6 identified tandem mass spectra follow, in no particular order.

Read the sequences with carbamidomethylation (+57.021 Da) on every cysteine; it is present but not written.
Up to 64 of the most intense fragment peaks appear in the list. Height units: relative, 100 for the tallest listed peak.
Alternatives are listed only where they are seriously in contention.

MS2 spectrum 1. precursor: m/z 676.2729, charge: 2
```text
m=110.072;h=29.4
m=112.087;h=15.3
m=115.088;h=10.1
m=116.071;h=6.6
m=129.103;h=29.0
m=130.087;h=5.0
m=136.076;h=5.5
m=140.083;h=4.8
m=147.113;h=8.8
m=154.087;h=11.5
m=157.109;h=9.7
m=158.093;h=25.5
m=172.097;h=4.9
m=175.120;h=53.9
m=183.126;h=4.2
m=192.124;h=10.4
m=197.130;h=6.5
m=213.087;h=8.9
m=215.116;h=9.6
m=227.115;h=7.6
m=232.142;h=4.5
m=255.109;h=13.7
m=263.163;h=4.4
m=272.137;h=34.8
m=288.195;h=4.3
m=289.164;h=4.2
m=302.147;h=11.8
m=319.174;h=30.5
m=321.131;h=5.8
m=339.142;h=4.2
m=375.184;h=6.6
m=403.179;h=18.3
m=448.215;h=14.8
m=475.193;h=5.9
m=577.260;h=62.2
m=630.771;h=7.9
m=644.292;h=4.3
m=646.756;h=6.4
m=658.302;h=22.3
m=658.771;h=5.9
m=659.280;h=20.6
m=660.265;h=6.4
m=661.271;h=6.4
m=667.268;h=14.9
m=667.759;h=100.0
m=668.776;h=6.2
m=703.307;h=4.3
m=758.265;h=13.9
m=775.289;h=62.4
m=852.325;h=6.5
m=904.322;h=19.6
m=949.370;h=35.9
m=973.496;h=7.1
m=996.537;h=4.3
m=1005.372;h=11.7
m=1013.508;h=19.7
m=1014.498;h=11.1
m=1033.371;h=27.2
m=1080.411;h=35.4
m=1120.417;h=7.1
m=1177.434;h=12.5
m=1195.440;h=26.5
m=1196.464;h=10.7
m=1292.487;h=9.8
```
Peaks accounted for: 175.12 [y1+ +R]; 232.14 [y2+ +G]; 319.17 [y3+ +S]; 448.22 [y4+ +E]; 577.26 [y5+ +E]; 852.33 [y7+ +CD]; 949.37 [y8+ +P]; 475.19 [y8++]; 1080.41 [y9+ +M]; 1195.44 [y10+ +D]; 272.14 [b2+ +RD]; 403.18 [b3+ +M]; 660.27 [b5+ +PC]; 775.29 [b6+ +D]; 904.32 [b7+ +E]; 1033.37 [b8+ +E]; 1120.42 [b9+ +S]; 1177.43 [b10+ +G]; 157.11 [y1-H2O+]; 158.09 [y1-NH3+]; 215.12 [y2-NH3+]; 302.15 [y3-NH3+]; 255.11 [b2-NH3+]; 758.27 [b6-NH3+]; 375.18 [a3+]; 667.27 [p-H2O++]; 667.76 [p-NH3++]; 112.09 [imm(R-NH3)]
Candidates, best first:
1. RDMPCDEESGR, near certain, 99%
Modified residues: only the fixed ones
Precursor mass error: +1.5 ppm
Intensity explained: 67%

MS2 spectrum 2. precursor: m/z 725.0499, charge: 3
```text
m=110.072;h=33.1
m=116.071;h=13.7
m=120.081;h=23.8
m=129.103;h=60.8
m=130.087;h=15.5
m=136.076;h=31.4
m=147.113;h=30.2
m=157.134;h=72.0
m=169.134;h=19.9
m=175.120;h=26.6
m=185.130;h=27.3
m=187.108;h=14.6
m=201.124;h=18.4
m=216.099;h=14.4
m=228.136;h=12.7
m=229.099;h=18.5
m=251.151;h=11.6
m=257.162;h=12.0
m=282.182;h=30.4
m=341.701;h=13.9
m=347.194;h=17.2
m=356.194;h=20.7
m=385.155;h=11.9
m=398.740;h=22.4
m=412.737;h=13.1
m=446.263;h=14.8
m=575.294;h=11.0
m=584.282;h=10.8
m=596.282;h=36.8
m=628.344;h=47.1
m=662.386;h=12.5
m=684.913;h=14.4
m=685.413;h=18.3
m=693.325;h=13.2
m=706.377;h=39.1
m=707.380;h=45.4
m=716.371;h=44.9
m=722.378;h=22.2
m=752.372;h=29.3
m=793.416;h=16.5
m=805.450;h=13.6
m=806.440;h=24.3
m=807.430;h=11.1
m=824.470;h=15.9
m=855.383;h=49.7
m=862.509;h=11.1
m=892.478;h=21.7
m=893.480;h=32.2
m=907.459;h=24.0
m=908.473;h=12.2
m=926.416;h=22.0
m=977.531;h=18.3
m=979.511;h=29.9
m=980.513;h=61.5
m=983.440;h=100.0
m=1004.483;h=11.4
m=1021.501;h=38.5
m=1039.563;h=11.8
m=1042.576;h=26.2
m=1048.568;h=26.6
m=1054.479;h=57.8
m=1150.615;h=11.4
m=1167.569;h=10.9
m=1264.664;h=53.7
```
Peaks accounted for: 147.11 [y1+ +K]; 347.19 [y3+ +AE]; 446.26 [y4+ +V]; 722.38 [y6+ +FE]; 793.42 [y7+ +A]; 907.46 [y8+ +N]; 1021.50 [y9+ +N]; 257.16 [b4++]; 628.34 [b5+ +D]; 824.47 [b7+ +PV]; 412.74 [b7++]; 1039.56 [b9+ +TN]; 129.10 [y1-H2O+]; 130.09 [y1-NH3+]; 1004.48 [y9-NH3+]; 716.37 [y13-NH3++]; 707.38 [b6-H2O+]; 807.43 [b7-NH3+]; 120.08 [imm(F)]
Candidates, best first:
1. LRKDDPVTNLNNAFEVAEK, near certain, 99%
Modified residues: none
Precursor mass error: +4.8 ppm
Intensity explained: 29%

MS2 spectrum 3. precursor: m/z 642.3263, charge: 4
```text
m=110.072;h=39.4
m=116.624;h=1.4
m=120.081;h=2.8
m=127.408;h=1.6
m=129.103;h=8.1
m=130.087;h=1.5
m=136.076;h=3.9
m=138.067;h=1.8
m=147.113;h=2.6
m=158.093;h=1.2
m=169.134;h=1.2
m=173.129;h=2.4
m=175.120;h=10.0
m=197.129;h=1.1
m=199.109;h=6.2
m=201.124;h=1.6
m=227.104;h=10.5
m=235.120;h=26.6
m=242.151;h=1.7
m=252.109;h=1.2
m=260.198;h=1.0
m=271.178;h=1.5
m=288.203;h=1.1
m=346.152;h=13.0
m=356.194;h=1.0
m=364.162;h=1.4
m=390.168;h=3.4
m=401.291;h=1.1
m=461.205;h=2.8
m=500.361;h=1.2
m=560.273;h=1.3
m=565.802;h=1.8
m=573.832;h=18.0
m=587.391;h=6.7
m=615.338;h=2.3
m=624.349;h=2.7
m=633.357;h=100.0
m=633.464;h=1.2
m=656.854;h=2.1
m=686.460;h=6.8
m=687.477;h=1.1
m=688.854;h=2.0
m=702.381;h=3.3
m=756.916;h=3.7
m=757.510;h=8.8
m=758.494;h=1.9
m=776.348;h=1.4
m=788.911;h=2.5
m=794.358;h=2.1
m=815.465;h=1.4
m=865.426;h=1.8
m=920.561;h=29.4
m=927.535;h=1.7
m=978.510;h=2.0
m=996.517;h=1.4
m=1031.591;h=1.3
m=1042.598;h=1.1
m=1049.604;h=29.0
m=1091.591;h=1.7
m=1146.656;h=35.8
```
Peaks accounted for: 175.12 [y1+ +R]; 565.80 [y10++]; 615.34 [y11++ +V]; 688.85 [y12++ +M[+15.9949]]; 788.91 [y14++ +SI]; 794.36 [b8+]; 158.09 [y1-NH3+]; 656.85 [y12-CH4SO++]; 756.92 [y14-CH4SO++]; 978.51 [y18-H2O++]; 776.35 [b8-H2O+]; 110.07 [imm(H)]
Candidates, best first:
1. NGNHVANSPVSIM[+15.9949]VVQSEIGDARR, very likely, 90%
Modified residues: oxidation on M13
Precursor mass error: +1.7 ppm
Intensity explained: 16%

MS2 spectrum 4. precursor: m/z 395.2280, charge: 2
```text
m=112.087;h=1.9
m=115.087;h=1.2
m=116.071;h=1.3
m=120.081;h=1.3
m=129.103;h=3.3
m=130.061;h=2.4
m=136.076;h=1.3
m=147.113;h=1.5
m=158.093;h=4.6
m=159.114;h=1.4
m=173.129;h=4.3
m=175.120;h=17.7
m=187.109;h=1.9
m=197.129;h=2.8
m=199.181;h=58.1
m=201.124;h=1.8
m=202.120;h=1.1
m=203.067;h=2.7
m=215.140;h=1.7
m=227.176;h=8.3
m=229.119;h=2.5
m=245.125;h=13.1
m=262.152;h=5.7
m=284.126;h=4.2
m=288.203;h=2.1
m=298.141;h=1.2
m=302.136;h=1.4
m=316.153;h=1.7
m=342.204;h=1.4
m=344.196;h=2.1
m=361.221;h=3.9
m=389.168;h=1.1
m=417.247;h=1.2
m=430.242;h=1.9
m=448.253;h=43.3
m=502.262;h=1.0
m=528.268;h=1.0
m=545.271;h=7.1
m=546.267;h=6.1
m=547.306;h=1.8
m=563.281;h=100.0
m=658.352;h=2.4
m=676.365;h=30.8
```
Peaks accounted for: 175.12 [y1+ +R]; 262.15 [y2+ +S]; 361.22 [y3+ +V]; 448.25 [y4+ +S]; 563.28 [y5+ +D]; 676.37 [y6+ +L]; 227.18 [b2+ +LL]; 342.20 [b3+ +D]; 158.09 [y1-NH3+]; 245.13 [y2-NH3+]; 344.20 [y3-NH3+]; 430.24 [y4-H2O+]; 545.27 [y5-H2O+]; 658.35 [y6-H2O+]; 199.18 [a2+]; 159.11 [int(SV-CO)]; 187.11 [int(SV)]; 201.12 [int(LD-CO)]; 203.07 [int(DS)]; 229.12 [int(LD)]; 284.13 [int(DSV-H2O)]; 298.14 [int(LDS-H2O)]; 302.14 [int(DSV)]; 316.15 [int(LDS)]; 389.17 [int(DSVS)]; 112.09 [imm(R-NH3)]
Candidates, best first:
1. LLDSVSR, near certain, 99%
Modified residues: none
Precursor mass error: +2.8 ppm
Intensity explained: 90%

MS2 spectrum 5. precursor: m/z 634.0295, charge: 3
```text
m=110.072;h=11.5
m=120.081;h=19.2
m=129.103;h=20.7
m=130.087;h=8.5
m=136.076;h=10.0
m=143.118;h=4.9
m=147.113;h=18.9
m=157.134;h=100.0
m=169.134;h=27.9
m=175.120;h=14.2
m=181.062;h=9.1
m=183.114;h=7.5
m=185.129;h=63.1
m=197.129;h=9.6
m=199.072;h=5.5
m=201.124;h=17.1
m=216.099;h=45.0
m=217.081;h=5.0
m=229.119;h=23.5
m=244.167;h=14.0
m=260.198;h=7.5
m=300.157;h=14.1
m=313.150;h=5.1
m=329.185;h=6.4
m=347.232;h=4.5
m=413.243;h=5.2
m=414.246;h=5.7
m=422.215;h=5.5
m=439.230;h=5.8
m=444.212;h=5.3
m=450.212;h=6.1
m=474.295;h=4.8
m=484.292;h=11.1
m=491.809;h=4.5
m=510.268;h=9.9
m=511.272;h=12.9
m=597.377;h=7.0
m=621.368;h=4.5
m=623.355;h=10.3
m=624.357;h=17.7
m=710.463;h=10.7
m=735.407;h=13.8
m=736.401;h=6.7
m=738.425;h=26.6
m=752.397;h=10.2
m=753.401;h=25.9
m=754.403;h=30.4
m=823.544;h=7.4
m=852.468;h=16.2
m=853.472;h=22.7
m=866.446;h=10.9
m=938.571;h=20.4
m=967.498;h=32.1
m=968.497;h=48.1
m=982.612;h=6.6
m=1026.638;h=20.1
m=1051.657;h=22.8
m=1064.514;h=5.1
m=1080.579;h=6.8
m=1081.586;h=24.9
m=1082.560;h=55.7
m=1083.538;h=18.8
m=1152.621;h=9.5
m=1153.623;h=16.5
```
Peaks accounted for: 147.11 [y1+ +K]; 244.17 [y2+ +P]; 1026.64 [y9+]; 738.43 [y13++]; 229.12 [b2+ +ID]; 129.10 [y1-H2O+]; 130.09 [y1-NH3+]; 624.36 [y11-NH3++]; 201.12 [a2+]; 110.07 [imm(H)]; 120.08 [imm(F)]
Candidates, best first:
1. IDPVPNTHPLLVFVNPK, very likely, 90%
Modified residues: none
Precursor mass error: +2.6 ppm
Intensity explained: 19%

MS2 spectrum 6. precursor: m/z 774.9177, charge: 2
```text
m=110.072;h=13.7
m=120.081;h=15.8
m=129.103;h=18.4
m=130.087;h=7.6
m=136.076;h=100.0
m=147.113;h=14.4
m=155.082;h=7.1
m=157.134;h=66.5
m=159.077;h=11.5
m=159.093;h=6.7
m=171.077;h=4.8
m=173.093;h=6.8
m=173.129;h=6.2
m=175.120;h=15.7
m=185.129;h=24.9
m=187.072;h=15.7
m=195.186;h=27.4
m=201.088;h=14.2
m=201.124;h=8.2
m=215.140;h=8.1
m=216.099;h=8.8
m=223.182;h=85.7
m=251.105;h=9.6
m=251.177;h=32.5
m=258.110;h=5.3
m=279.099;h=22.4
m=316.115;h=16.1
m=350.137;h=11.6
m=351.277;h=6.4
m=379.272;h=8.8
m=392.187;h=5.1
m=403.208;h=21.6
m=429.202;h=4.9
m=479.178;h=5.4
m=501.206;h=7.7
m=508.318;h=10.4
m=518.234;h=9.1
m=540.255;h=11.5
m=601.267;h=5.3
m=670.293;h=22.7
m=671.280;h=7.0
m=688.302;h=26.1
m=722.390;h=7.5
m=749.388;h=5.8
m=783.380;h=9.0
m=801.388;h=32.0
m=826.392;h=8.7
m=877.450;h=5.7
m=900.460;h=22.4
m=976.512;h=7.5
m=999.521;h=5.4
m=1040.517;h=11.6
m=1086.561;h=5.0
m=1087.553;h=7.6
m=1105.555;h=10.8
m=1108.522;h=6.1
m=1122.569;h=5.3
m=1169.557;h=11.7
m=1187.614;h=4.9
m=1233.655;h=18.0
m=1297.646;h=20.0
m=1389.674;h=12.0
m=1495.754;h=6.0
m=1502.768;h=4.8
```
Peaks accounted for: 147.11 [y1+ +K]; 749.39 [y6+]; 877.45 [y7+ +Q]; 1040.52 [y8+ +Y]; 129.10 [y1-H2O+]; 130.09 [y1-NH3+]; 976.51 [y8-CH4SO+]; 136.08 [imm(Y)]
Candidates, best first:
1. [-17.0265]-QLRKYQELM[+15.9949]NVK, very likely, 90%
Modified residues: cyclisation to pyroglutamate on the N-terminus and oxidation on M9
Precursor mass error: +5.1 ppm
Intensity explained: 18%

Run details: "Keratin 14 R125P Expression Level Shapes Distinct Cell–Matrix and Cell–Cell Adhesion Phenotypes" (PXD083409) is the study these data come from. The material is from Homo sapiens. Sample conditions: material: integrin adhesion complexes from keratinocytes; time: 72 h culture; extract: DTBP-crosslinked integrin adhesion complex isolation, in-gel trypsin digestion. Cleavage enzyme: trypsin. For these measurements the instrument was Q Exactive HF.